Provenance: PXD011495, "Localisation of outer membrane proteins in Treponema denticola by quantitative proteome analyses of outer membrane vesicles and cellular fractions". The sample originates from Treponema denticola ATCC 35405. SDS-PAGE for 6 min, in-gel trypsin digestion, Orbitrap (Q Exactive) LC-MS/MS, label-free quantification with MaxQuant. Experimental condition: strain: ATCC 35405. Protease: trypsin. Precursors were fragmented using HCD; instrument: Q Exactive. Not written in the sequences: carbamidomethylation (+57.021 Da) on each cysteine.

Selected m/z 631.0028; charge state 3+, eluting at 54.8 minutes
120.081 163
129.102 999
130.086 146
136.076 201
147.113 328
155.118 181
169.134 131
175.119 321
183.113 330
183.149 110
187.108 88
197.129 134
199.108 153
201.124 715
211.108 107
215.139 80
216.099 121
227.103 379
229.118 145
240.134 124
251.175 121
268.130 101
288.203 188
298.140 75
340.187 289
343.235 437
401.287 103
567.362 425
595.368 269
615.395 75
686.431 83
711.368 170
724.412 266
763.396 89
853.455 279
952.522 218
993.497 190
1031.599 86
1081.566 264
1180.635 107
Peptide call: NEKPELVEVEEGHLIR
Probability: 99%
Modified residues: none
Monoisotopic mass: 1889.9847 Da
Error: +1.0 ppm
Species: Treponema denticola
Neutral mass: 1889.987 Da
Order not fixed by the main ion series: N1-L6, G12-H13
Ions assigned: 175.119 (y1), 216.099 (a2), 288.203 (y2), 340.187 (internal-PEL), 401.287 (y3), 595.368 (y5), 711.368 (b6), 724.412 (y6), 853.455 (y7), 952.522 (y8), 1081.566 (y9), 1180.635 (y10)